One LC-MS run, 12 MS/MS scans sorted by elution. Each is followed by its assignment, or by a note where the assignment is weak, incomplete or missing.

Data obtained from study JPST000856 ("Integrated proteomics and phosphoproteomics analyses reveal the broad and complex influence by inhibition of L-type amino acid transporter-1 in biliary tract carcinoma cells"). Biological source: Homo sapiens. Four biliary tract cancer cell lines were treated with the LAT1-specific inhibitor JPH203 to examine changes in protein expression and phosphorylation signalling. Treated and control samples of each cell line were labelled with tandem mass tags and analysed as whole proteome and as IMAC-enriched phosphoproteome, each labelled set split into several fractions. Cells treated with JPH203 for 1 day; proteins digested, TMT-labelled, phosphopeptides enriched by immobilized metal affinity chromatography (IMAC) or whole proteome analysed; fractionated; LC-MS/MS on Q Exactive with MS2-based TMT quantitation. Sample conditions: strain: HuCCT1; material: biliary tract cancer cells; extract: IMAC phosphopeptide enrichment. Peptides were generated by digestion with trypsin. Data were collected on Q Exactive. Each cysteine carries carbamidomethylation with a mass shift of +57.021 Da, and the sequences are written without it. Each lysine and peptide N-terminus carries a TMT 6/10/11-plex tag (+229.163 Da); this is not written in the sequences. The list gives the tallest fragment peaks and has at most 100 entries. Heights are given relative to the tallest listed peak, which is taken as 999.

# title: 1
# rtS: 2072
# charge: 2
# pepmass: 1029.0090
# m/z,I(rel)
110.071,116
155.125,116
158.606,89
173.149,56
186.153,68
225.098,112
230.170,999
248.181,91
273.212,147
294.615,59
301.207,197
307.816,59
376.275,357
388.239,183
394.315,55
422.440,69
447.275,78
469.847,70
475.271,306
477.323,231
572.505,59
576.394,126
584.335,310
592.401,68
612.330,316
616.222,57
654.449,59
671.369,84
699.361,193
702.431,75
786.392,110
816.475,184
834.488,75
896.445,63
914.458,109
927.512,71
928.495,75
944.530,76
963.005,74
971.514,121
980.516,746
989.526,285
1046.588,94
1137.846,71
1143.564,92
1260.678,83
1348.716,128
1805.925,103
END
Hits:
#1 ASSHSSQTQGGGS[Phospho]VTK (90%)
#2 ASSHSSQT[Phospho]QGGGSVTK (10%)
Source protein: Prelamin-A/C (LMNA, P02545) | Stretches of unproven order: T8-Q9, G10-S13
Annotation, assuming the first:
- 110.071: Imm-H
- 225.098: internal SH
- 230.170: tag ion
- 273.212: a1
- 301.207: b1
- 376.275: y1
- 388.239: b2
- 447.275: a3
- 475.271: b3
- 477.323: y2
- 576.394: y3
- 584.335: a4
- 612.330: b4
- 671.369: a5
- 699.361: b5
- 702.431: y5-H3PO4
- 786.392: b6
- 816.475: y7-H3PO4
- 896.445: b7-H2O
- 914.458: b7
- 944.530: y8-H3PO4
- 1143.564: b9
- 1260.678: y11-H3PO4

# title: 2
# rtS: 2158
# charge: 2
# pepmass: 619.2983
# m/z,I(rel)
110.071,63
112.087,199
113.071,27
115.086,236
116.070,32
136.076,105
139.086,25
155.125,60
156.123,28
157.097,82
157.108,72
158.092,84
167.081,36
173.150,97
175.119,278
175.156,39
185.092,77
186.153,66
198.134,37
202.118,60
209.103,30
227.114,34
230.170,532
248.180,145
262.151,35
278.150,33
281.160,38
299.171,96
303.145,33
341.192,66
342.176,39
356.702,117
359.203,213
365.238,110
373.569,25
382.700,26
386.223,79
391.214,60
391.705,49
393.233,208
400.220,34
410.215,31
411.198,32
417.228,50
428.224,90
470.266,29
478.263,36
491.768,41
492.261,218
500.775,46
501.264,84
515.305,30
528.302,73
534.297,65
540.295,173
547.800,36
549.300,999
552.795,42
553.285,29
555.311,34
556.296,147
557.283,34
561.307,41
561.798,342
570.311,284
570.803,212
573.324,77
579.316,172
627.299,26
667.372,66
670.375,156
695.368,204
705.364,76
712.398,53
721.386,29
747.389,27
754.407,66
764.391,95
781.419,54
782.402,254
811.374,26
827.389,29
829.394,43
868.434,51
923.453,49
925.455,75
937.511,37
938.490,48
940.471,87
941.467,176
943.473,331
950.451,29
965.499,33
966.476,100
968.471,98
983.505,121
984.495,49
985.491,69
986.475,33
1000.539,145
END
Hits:
#1 YYRS[Phospho]PSR (99%)
Source protein: Arginine/serine-rich protein 1 (RSRP1, Q9BUV0) | Stretches of unproven order: none
Annotation:
- 112.087: Imm-R-NH3
- 136.076: Imm-Y
- 157.108: y1-H2O
- 158.092: y1-NH3
- 175.119: y1
- 230.170: tag ion
- 262.151: y2
- 341.192: y3-H2O
- 342.176: y3-NH3
- 359.203: y3
- 365.238: a1
- 391.214: b4-H3PO4^2+
- 393.233: b1
- 428.224: y4-H3PO4
- 528.302: a2
- 556.296: b2
- 570.311: p-H3PO4^2+
- 695.368: b3-NH3
- 712.398: b3
- 747.389: y6-H3PO4
- 781.419: b4-H3PO4
- 965.499: b6-H3PO4

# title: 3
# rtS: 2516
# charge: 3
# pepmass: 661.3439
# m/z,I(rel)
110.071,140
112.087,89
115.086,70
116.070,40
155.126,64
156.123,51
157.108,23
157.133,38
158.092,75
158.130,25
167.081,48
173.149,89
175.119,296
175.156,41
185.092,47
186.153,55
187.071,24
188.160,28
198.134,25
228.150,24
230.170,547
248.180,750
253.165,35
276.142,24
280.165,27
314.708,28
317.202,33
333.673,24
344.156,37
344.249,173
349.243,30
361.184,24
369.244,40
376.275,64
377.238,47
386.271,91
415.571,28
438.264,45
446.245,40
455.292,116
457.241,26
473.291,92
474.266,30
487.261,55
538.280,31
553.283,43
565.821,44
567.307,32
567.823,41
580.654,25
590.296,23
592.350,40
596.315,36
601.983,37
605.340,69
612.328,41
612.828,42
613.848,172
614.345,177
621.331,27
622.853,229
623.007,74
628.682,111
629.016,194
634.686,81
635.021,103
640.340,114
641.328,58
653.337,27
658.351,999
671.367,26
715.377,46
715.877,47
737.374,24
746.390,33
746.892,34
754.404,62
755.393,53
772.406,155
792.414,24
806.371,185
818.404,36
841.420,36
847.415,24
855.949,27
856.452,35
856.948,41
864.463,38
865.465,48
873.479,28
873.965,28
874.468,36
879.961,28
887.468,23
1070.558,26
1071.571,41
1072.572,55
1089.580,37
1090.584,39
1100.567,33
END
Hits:
#1 RS[Phospho]PSDKDPSLGER (98%)
Source protein: Exophilin-5 (EXPH5, Q8NEV8) | Stretches of unproven order: P3-D5, K6-D7, P8-S9, G11-E12
Annotation:
- 112.087: Imm-R-NH3
- 157.108: y1-H2O
- 158.092: y1-NH3
- 175.119: y1
- 228.150: b2-H3PO4^2+
- 230.170: tag ion
- 344.156: y3-NH3
- 361.184: y3
- 386.271: b1
- 455.292: b2-H3PO4
- 457.241: y4-NH3
- 474.266: y4
- 565.821: y8^2+
- 596.315: b6-H2O^2+
- 613.848: b7-H3PO4^2+
- 614.345: b7-H3PO4^2+ 13C
- 628.682: p-H3PO4^3+
- 629.016: p-H3PO4^3+ 13C
- 640.340: y6-H2O
- 641.328: y6-NH3
- 658.351: y6
- 715.377: y11^2+
- 715.877: y11^2+ 13C
- 754.404: b5-H3PO4
- 772.406: internal PSDKD

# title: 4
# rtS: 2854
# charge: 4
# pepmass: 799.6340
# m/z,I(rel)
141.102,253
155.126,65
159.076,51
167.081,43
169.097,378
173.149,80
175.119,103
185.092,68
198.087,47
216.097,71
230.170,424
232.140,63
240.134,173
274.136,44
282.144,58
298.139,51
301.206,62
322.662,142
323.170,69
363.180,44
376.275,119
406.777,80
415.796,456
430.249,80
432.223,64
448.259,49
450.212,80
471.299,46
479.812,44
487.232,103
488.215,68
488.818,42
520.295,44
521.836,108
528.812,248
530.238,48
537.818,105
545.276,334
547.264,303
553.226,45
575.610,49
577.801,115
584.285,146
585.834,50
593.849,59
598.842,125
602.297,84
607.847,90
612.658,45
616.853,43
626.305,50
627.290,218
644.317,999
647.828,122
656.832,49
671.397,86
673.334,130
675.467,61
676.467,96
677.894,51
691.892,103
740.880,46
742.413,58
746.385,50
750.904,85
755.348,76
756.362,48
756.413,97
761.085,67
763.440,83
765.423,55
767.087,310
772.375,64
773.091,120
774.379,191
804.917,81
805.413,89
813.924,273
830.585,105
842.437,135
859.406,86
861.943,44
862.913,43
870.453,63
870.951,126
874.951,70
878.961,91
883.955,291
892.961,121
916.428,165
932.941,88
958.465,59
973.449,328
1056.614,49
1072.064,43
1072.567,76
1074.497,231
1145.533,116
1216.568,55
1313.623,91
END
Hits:
#1 RKS[Phospho]EDGTPAEDGTPAATGGSQPPSMGR (99%)
Source protein: Myb-binding protein 1A (MYBBP1A, Q9BQG0) | Stretches of unproven order: R1-D5, G6-T7, P8-A9, E10-D11, G12-T13
Annotation:
- 141.102: internal PA-CO
- 159.076: internal GT
- 167.081: internal PS-H2O
- 169.097: internal PA
- 175.119: y1
- 185.092: internal PS
- 198.087: internal SQ-H2O
- 216.097: internal SQ
- 230.170: tag ion
- 232.140: y2
- 240.134: internal PAA
- 274.136: y5^2+
- 282.144: internal PPS
- 298.139: internal PAE
- 322.662: y6^2+
- 323.170: internal QPP
- 363.180: y3
- 406.777: b3-H3PO4^2+
- 450.212: y4
- 471.299: b4-H3PO4^2+
- 487.232: y10^2+
- 528.812: b5-H3PO4^2+
- 530.238: y5-NH3
- 547.264: y5
- 575.610: b11^3+
- 577.801: b5^2+
- 607.847: b7-H3PO4^2+
- 626.305: y6-H2O
- 627.290: y6-NH3
- 644.317: y6
- 647.828: b7-H2O^2+
- 656.832: b7^2+
- 691.892: b9-H3PO4^2+
- 740.880: b9^2+
- 755.348: y7-NH3
- 756.413: b10-H3PO4^2+
- 772.375: y7
- 813.924: b11-H3PO4^2+
- 842.437: b12-H3PO4^2+
- 859.406: y8
- 862.913: b11^2+
- 892.961: b13-H3PO4^2+
- 916.428: y9
- 932.941: b13-H2O^2+
- 973.449: y10
- 1056.614: b5-H3PO4
- 1074.497: y11
- 1145.533: y12
- 1216.568: y13
- 1313.623: y14

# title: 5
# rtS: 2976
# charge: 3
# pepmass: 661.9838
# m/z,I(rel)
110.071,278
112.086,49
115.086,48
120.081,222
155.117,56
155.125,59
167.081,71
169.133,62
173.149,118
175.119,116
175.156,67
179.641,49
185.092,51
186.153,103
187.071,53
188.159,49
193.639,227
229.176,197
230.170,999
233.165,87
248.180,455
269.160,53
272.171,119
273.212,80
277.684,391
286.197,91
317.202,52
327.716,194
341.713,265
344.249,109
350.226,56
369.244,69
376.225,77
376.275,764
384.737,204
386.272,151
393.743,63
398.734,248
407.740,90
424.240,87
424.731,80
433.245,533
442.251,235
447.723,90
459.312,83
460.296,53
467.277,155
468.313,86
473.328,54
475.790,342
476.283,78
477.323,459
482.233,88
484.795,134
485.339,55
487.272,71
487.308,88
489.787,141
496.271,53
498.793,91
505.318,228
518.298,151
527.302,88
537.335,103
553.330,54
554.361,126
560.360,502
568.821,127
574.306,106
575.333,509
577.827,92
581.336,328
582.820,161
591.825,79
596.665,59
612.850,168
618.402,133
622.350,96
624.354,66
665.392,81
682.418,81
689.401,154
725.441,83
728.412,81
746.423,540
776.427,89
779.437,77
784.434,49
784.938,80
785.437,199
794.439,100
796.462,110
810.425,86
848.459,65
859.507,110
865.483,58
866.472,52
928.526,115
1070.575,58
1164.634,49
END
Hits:
#1 RVS[Phospho]QNS[Phospho]LGEM[Oxidation]TK (90%)
#2 RVS[Phospho]QNSLGEM[Oxidation]T[Phospho]K (10%)
Source protein: Kinase D-interacting substrate of 220 kDa (KIDINS220, Q9ULH0) | Stretches of unproven order: S3-N5, S6-L7, G8-E9
Annotation, assuming the first:
- 112.086: Imm-R-NH3
- 193.639: b1^2+
- 230.170: tag ion
- 277.684: b3-H3PO4^2+
- 341.713: b4-H3PO4^2+
- 376.275: y1
- 386.272: b1
- 398.734: b5-H3PO4^2+
- 447.723: b5^2+
- 459.312: y2-H2O
- 460.296: y2-NH3
- 468.313: b2-NH3
- 477.323: y2
- 482.233: b6-H3PO4^2+
- 485.339: b2
- 554.361: b3-H3PO4
- 560.360: y3-CH4SO
- 624.354: y3
- 682.418: b4-H3PO4
- 689.401: y4-CH4SO
- 746.423: y5-CH4SO
- 796.462: b5-H3PO4
- 810.425: y5
- 859.507: y6-CH4SO

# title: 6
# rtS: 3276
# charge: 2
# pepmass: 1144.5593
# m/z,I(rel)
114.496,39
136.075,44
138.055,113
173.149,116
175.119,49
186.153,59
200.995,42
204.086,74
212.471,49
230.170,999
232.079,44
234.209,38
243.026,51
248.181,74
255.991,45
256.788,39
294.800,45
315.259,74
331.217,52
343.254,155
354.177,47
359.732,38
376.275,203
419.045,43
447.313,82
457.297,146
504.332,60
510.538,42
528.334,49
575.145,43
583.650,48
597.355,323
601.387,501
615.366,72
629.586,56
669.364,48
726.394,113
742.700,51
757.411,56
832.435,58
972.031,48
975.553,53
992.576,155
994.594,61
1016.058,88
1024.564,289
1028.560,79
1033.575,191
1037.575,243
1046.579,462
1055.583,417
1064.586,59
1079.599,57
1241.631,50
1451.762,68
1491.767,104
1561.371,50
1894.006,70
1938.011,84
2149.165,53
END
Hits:
#1 LNAS[Phospho]PAAREEATS[Phospho]PGAK (60%)
#2 LNASPAAREEAT[Phospho]S[Phospho]PGAK (30%)
#3 LNAS[Phospho]PAAREEAT[Phospho]SPGAK (10%)
Source protein: Transcription factor 20 (TCF20, Q9UGU0)
Annotation, assuming the first:
- 230.170: tag ion
- 315.259: a1
- 343.254: b1
- 376.275: y1
- 447.313: y2
- 457.297: b2
- 504.332: y3
- 528.334: b3
- 597.355: b4-H3PO4
- 601.387: y4
- 992.576: b8-H3PO4

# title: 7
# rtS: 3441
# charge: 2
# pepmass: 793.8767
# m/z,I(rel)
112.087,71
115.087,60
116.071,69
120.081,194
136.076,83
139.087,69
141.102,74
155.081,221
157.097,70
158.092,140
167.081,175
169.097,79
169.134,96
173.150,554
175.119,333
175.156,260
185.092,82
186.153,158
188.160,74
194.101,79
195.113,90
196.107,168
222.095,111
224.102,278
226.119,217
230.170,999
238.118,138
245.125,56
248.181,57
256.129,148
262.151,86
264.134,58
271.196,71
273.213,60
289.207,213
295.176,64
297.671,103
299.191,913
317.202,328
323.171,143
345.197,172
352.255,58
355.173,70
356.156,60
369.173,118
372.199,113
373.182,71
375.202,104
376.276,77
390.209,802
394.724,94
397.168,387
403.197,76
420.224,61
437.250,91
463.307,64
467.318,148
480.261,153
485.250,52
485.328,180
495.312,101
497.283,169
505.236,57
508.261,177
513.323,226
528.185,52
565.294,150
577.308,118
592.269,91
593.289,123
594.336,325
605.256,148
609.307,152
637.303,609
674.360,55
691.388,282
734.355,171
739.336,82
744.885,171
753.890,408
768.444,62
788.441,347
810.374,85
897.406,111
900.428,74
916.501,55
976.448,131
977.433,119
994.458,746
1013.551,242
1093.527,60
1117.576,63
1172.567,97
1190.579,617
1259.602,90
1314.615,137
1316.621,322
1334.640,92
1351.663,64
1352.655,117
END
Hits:
#1 S[Phospho]PVPSAFSDQSR (99%)
Source protein: Serine/arginine repetitive matrix protein 2 (SRRM2, Q9UQ35) | Stretches of unproven order: none
Annotation:
- 112.087: Imm-R-NH3
- 120.081: Imm-F
- 158.092: y1-NH3
- 175.119: y1
- 230.170: tag ion
- 238.118: internal PSA-H2O
- 245.125: y2-NH3
- 256.129: internal PSA
- 262.151: y2
- 369.173: a1
- 372.199: y3-H2O
- 373.182: y3-NH3
- 390.209: y3
- 397.168: b1
- 403.197: internal PSAF
- 495.312: b3-H3PO4
- 505.236: y4
- 565.294: a3
- 592.269: y5
- 593.289: b3
- 605.256: internal PSAFSD
- 739.336: y6
- 744.885: p-H3PO4^2+
- 810.374: y7
- 897.406: y8
- 976.448: y9-H2O
- 977.433: y9-NH3
- 994.458: y9
- 1093.527: y10
- 1172.567: y11-H2O
- 1190.579: y11

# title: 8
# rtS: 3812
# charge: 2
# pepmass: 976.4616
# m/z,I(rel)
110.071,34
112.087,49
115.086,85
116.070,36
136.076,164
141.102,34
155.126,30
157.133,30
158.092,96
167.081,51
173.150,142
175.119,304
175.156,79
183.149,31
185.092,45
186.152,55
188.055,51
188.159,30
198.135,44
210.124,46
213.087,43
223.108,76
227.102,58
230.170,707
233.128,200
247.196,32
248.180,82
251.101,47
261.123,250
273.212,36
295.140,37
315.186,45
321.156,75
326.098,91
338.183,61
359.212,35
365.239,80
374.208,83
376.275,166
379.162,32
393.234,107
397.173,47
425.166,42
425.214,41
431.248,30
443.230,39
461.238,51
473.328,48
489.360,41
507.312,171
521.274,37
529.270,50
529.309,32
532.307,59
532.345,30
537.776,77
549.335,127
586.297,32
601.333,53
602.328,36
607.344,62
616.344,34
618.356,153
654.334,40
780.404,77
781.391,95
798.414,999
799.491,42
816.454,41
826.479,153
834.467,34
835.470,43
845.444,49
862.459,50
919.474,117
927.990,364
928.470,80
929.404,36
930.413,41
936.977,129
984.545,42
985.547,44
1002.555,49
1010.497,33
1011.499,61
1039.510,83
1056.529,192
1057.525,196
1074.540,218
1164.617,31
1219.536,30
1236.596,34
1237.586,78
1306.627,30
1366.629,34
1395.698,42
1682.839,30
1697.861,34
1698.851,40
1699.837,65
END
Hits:
#1 YRS[Phospho]PEPDPYLSYR (99%)
Source protein: Dual specificity protein kinase CLK3 (CLK3, P49761) | Stretches of unproven order: P4-E5, P6-D7, P8-L10
Annotation:
- 112.087: Imm-R-NH3
- 136.076: Imm-Y
- 158.092: y1-NH3
- 175.119: y1
- 230.170: tag ion
- 321.156: y2-NH3
- 338.183: y2
- 365.239: a1
- 374.208: internal PYL
- 393.234: b1
- 425.214: y3
- 461.238: internal PYLS
- 521.274: y4-NH3
- 532.307: b2-NH3
- 549.335: b2
- 618.356: b3-H3PO4
- 780.404: y6-H2O
- 781.391: y6-NH3
- 798.414: y6
- 1010.497: y8
- 1056.529: b7-H3PO4
- 1057.525: b7-H3PO4 13C
- 1236.596: y10

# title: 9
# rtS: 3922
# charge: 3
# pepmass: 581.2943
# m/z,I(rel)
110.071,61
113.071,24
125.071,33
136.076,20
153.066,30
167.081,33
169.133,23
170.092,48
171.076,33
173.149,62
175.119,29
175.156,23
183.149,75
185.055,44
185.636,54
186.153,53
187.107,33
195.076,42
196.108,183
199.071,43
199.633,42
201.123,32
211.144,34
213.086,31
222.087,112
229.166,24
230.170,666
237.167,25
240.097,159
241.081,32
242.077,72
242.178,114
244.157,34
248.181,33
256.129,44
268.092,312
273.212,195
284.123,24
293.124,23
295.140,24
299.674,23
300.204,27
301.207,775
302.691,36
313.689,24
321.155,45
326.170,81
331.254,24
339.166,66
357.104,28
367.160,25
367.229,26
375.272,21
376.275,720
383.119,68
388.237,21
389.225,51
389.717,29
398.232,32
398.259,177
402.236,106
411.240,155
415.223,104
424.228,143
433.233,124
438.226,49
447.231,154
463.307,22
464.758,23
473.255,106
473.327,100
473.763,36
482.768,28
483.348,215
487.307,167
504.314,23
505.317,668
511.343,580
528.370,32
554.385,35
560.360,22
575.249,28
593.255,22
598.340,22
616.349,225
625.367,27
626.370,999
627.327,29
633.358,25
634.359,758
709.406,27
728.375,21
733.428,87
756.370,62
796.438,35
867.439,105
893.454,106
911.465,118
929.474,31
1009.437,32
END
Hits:
#1 APIDTS[Phospho]DVEEK (60%)
#2 APIDT[Phospho]SDVEEK (40%)
Source protein: Exosome complex component RRP45 (EXOSC9, Q06265)
Annotation, assuming the first:
- 183.149: internal PI-CO
- 211.144: internal PI
- 230.170: tag ion
- 244.157: y2-H2O^2+
- 273.212: a1
- 301.207: b1
- 326.170: internal PID
- 376.275: y1
- 398.259: b2
- 483.348: a3
- 487.307: y2-H2O
- 505.317: y2
- 511.343: b3
- 616.349: y3-H2O
- 626.370: b4
- 634.359: y3
- 709.406: b5-H2O
- 733.428: y4
- 796.438: b6-H3PO4
- 911.465: b7-H3PO4
- 1009.437: b7

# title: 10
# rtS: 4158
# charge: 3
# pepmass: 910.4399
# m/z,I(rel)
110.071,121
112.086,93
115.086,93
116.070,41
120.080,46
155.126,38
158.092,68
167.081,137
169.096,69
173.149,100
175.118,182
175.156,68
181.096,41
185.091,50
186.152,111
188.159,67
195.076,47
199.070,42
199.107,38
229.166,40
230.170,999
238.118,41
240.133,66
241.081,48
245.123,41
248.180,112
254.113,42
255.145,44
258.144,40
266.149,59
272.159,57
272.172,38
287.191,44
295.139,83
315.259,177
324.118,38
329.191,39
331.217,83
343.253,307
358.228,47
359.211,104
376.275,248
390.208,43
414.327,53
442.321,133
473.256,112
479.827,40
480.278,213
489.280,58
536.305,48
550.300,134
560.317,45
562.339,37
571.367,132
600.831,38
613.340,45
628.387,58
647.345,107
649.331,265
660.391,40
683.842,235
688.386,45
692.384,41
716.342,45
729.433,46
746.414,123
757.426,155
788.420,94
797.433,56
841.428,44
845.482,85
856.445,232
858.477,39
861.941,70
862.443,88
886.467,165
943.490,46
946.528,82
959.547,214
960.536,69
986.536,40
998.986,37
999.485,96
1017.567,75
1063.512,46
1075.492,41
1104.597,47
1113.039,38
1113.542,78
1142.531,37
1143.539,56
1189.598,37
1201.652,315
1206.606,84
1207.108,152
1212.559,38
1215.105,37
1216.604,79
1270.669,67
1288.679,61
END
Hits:
#1 LVEGEEGRM[Oxidation]DS[Phospho]PSATVVSAVQSR (99%)
Source protein: Keratin, type II cytoskeletal 80 (KRT80, Q6KB66) | Stretches of unproven order: M9-S11, Q21-S22
Annotation:
- 112.086: Imm-R-NH3
- 158.092: y1-NH3
- 175.118: y1
- 230.170: tag ion
- 240.133: internal VSA-H2O
- 245.123: y2-NH3
- 258.144: internal VSA
- 272.159: internal ATV
- 315.259: a1
- 343.253: b1
- 390.208: y3
- 414.327: a2
- 442.321: b2
- 489.280: y4
- 550.300: b8^2+
- 560.317: y5
- 571.367: b3
- 628.387: b4
- 647.345: y6
- 729.433: a5
- 746.414: y7
- 757.426: b5
- 845.482: y8
- 858.477: a6
- 886.467: b6
- 943.490: b7
- 946.528: y9
- 1017.567: y10
- 1104.597: y11
- 1201.652: y12
- 1270.669: y13-H3PO4

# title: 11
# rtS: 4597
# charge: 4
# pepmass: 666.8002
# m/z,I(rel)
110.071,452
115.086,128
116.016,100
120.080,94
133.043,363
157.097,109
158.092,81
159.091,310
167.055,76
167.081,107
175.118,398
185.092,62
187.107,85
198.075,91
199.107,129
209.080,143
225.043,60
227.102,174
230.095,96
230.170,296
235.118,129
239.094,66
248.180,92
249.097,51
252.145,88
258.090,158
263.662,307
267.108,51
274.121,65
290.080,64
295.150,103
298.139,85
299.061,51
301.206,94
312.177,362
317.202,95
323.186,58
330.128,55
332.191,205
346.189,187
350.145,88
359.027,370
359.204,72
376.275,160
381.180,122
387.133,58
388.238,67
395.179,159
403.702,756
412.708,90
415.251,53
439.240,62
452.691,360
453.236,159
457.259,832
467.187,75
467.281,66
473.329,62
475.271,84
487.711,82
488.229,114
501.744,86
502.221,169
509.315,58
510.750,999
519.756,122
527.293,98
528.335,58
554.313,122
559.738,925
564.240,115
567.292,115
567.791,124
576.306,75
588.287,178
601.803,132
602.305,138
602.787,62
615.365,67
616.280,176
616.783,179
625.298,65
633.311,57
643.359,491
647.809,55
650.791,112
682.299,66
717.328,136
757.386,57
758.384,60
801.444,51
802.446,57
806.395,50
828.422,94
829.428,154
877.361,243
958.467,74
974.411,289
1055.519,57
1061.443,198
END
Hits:
#1 SAS[Phospho]PHDVDLCLVSPCEFEHR (99%)
Source protein: Microtubule-associated protein 1S (MAP1S, Q66K74) | Stretches of unproven order: S3-H5, C10-V12, F17-E18
Annotation:
- 110.071: Imm-H
- 120.080: Imm-F
- 133.043: Imm-C(cam)
- 157.097: internal SP-CO
- 158.092: y1-NH3
- 167.081: internal SP-H2O
- 175.118: y1
- 185.092: internal SP
- 187.107: internal VS
- 230.095: internal PC-CO
- 230.170: tag ion
- 235.118: internal PH
- 249.097: internal EH-H2O
- 258.090: internal PC
- 267.108: internal EH
- 274.121: internal LC
- 290.080: internal CE
- 295.150: y2-NH3
- 312.177: y2
- 317.202: b1
- 330.128: internal DVD
- 346.189: b5-H3PO4^2+
- 350.145: internal PHD
- 387.133: internal PCE
- 388.238: b2
- 395.179: b5^2+
- 403.702: b6-H3PO4^2+
- 452.691: b6^2+
- 453.236: b7-H3PO4^2+
- 457.259: b3-H3PO4
- 467.187: internal HDVD
- 487.711: y7^2+
- 502.221: b7^2+
- 510.750: b8-H3PO4^2+
- 554.313: b4-H3PO4
- 559.738: b8^2+
- 564.240: internal PHDVD
- 567.292: b9-H3PO4^2+
- 567.791: b9-H3PO4^2+ 13C
- 588.287: y4
- 616.280: b9^2+
- 616.783: b9^2+ 13C
- 717.328: y5
- 806.395: b6-H3PO4
- 877.361: y6
- 974.411: y7
- 1061.443: y8

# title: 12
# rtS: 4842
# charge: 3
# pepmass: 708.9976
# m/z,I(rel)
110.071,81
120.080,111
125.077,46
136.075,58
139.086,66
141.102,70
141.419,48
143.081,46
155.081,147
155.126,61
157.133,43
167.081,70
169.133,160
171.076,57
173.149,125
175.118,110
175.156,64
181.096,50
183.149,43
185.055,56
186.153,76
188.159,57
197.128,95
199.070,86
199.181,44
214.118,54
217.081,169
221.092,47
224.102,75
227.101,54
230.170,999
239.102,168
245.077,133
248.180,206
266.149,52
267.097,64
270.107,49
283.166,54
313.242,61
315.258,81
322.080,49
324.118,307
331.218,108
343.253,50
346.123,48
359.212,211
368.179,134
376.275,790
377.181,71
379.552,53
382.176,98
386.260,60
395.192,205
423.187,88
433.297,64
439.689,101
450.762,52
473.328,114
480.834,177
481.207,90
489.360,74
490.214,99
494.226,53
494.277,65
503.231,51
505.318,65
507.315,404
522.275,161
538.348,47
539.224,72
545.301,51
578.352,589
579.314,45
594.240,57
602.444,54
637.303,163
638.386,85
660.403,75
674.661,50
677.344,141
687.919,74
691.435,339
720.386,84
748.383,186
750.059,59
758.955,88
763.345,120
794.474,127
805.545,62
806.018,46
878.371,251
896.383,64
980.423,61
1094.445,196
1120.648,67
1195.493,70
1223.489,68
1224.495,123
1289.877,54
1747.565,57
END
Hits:
#1 EYDS[Phospho]GDTDEIIAMK (98%)
Source protein: Nucleolar protein 8 (NOL8, Q76FK4) | Stretches of unproven order: S4-I10
Annotation:
- 136.075: Imm-Y
- 230.170: tag ion
- 331.218: a1
- 346.123: internal TDE
- 359.212: b1
- 376.275: y1
- 494.277: a2
- 507.315: y2
- 522.275: b2
- 578.352: y3
- 637.303: b3
- 691.435: y4
- 763.345: b5-H3PO4
- 878.371: b6-H3PO4
- 1094.445: b8-H3PO4
- 1223.489: b9-H3PO4